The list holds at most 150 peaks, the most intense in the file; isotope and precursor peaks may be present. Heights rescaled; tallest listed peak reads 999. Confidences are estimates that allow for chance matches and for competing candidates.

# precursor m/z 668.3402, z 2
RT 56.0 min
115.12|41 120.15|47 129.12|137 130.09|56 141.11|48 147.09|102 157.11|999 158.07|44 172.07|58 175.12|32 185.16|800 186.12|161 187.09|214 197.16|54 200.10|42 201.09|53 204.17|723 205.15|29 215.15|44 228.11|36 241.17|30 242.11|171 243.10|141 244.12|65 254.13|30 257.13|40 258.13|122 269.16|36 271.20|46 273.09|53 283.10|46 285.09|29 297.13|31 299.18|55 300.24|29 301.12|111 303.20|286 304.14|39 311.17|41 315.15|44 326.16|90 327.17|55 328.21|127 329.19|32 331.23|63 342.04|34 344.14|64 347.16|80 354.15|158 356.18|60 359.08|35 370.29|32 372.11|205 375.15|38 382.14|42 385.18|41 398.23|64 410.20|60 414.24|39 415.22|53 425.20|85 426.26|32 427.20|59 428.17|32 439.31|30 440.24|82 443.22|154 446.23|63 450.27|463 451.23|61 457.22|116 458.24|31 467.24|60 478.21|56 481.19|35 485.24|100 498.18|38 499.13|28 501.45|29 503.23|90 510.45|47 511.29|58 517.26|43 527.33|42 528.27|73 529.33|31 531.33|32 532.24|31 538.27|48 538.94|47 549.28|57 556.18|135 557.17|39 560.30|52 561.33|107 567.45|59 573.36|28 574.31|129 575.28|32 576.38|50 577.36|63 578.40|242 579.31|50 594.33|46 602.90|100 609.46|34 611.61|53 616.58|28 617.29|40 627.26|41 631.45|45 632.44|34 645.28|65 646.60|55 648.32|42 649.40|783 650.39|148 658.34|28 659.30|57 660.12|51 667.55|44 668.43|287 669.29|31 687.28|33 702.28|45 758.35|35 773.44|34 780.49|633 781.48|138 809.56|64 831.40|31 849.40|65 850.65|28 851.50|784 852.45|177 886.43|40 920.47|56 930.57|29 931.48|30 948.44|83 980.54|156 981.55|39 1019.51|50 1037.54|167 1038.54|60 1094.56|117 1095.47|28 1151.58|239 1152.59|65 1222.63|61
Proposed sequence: IAGGGEAMAQFVGK, 0.99
Monoisotopic mass: 1334.6653 Da; Error: +0.4 ppm; Bond coverage: 13 of 13; Protein match: Pyridoxamine 5'-phosphate oxidase family protein (N4G62_15160, A0ABU5LTW1); Precursor neutral mass: 1334.666 Da
Fragment assignments:
120.15	imm F
129.12	y1-18
147.09	y1
157.11	a2
185.16	b2
187.09	y2-17
204.17	y2
242.11	b3
271.20	a4
299.18	b4
303.20	y3
328.21	a5
356.18	b5
450.27	y4
451.23	y4 13C
457.22	a6
467.24	b6-18
485.24	b6
538.27	b7-18
556.18	b7
557.17	b7 13C
560.30	y5-18
561.33	y5-17
578.40	y5
579.31	y5 13C
602.90	y13-18(2+)
649.40	y6
650.39	y6 13C
687.28	b8
758.35	b9
780.49	y7
781.48	y7 13C
851.50	y8
852.45	y8 13C
886.43	b10
980.54	y9
981.55	y9 13C
1019.51	y10-18
1037.54	y10
1038.54	y10 13C
1094.56	y11
1095.47	y11 13C
1151.58	y12
1152.59	y12 13C
1222.63	y13

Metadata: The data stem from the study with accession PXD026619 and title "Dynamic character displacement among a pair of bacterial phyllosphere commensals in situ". Species listed for the study: Rhizobium sp. Leaf68 and Sphingomonas sp. Leaf257. The proteins underwent trypsin digestion. Fragmentation by HCD; spectra measured on Orbitrap Fusion. Fragment masses are of low resolution, good to about 0.5 m/z.